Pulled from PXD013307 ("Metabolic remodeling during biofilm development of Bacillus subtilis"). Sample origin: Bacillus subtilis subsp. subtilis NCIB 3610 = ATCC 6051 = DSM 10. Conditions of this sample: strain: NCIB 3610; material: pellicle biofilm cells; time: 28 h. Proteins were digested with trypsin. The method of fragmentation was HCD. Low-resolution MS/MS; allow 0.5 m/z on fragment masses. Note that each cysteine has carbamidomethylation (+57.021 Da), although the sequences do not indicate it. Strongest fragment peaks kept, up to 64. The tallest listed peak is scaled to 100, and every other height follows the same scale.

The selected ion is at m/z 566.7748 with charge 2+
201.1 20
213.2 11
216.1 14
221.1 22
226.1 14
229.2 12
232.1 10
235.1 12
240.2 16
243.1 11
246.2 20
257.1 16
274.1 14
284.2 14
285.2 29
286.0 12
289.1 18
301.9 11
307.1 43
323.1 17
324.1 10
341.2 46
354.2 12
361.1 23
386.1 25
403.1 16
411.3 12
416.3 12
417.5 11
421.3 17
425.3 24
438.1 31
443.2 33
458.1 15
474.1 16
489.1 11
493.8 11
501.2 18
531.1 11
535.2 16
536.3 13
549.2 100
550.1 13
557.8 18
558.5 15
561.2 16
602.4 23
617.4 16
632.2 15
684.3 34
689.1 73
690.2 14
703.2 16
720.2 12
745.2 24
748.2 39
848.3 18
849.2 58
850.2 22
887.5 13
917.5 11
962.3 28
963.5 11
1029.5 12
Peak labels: 361.1 -> y3 +ADR, 561.2 -> y5 +AE, 632.2 -> y6 +A, 689.1 -> y7 +G, 849.2 -> y8 +C, 425.3 -> y8++, 962.3 -> y9 +L, 284.2 -> b3 +AVL, 501.2 -> b5 +CG, 557.8 -> precursor-H2O++, 690.2 -> y7 13C, 850.2 -> y8 13C, 963.5 -> y9 13C
First choice: AVLCGAAEADR [very high, 98%]
Chemical formula: C45H77N15O17S | Precursor error: +0.7 ppm | Cleavages seen: 6 of 10 | Protein match: Polyketide synthase PksM (pksM, P40872) | Residues: 1339-1349